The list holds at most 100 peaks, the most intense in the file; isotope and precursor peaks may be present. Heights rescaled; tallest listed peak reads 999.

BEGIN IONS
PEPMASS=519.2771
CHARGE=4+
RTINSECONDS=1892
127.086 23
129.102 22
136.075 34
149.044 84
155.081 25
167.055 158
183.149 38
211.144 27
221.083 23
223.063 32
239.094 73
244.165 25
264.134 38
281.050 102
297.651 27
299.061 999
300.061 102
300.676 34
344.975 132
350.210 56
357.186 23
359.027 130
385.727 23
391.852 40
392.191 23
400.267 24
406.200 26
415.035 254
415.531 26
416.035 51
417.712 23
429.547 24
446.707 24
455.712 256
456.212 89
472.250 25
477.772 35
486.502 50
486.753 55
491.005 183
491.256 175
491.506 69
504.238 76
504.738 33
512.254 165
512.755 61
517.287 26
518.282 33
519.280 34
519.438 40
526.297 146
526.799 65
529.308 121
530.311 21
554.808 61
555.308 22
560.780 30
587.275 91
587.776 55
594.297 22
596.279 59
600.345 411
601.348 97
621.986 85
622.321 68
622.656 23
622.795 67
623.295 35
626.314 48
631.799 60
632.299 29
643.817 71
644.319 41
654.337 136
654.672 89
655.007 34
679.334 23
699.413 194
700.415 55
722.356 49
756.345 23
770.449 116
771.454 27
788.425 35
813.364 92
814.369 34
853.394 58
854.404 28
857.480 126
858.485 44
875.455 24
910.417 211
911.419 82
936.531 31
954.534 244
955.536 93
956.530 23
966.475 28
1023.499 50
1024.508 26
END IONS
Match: LPGARPDAGMGPPSAVAERPK (very high)
Modifications: none
Monoisotopic mass: 2073.0789 Da
Mass error: +0.2 ppm
Cleavages seen: 12 of 20
Protein match: E3 ubiquitin-protein ligase Jade-2 (JADE2, Q9NQC1)
Protein positions: 720-740
Annotation: 600.345 -> y(5), 954.534 -> y(9), 699.413 -> y(6), 491.005 -> y(20) 4+, 491.256 -> y(20) 4+ M+1, 512.254 -> b(11) 2+, 526.297 -> y(10) 2+, 654.337 -> y(20) 3+, 857.480 -> y(8), 529.308 -> y(4), 770.449 -> y(7), 601.348 -> y(5) M+1, 955.536 -> y(9) M+1, 654.672 -> y(20) 3+ M+1, 621.986 -> y(19) 3+, 643.817 -> b(14)-H2O 2+, 491.506 -> y(20) 4+ M+2, 622.321 -> y(19) 3+ M+1, 526.799 -> y(10) 2+ M+1, 512.755 -> b(11) 2+ M+1, 554.808 -> y(11) 2+, 350.210 -> y(6) 2+, 700.415 -> y(6) M+1, 1023.499 -> b(11), 858.485 -> y(8) M+1, 644.319 -> b(14)-H2O 2+ M+1, 183.149 -> a(2), 477.772 -> y(9) 2+, 655.007 -> y(20) 3+ M+2, 300.676 -> y(5) 2+, 936.531 -> y(9)-H2O, 560.780 -> b(12) 2+, 966.475 -> b(10), 771.454 -> y(7) M+1, 211.144 -> b(2), 1024.508 -> b(11) M+1, 517.287 -> y(10)-H2O 2+, 244.165 -> y(2), 400.267 -> y(3), 385.727 -> y(7) 2+, 357.186 -> int. AER, 679.334 -> b(15)-H2O 2+, 622.656 -> y(19) 3+ M+2, 555.308 -> y(11) 2+ M+1, 129.102 -> y(1)-H2O, 594.297 -> int. PGARPD, 530.311 -> y(4) M+1

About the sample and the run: Material from Homo sapiens was analysed. Digest: trypsin. The technique used to fragment the peptides was HCD.